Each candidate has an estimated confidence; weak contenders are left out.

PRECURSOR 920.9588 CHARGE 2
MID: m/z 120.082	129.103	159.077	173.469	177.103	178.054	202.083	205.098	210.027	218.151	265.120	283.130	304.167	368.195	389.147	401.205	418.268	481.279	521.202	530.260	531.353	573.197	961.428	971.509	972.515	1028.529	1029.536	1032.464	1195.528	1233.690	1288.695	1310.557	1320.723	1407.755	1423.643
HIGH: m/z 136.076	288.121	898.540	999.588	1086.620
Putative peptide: GFDNSSFSTPGNVISLAK (near certain, 99%)
Chemical formula: C81H125N21O28 | Theoretical neutral mass: 1839.9003 Da | Precursor error: +1.5 ppm | Matched intensity: 58% | Cleavages seen: 10 of 17 | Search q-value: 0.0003 | From protein: VWFA domain-containing protein (KsCSTR_03400, Q1PXY1) | Protein positions: 436-453 | Observed mass: 1839.903 Da | Specificity: one end was not made by the enzyme | Residues the ladder does not order: G1-F2, D3-N4, P10-V13, S15-L16, A17-K18
Matched peaks:
218.15 y2
418.27 y4
531.35 y5
898.54 y9
999.59 y10
1086.62 y11
1233.69 y12
1320.72 y13
1407.76 y14
205.10 b2
521.20 b5
129.10 y1-H2O
177.10 a2
202.08 internal-NS
368.20 internal-PGNV
481.28 internal-PGNVI
120.08 F immonium

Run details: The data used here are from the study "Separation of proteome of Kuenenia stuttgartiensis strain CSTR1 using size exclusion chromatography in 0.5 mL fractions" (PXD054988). Sample species: Candidatus Kuenenia stuttgartensis. Conditions of this sample: run type: fraction series; strain: CSTR1; material: cell extract; extract: size exclusion fraction F3 (0.5 mL); fraction: F3. Digestion protease: trypsin. Acquisition details: instrument Orbitrap Fusion, fragmentation HCD.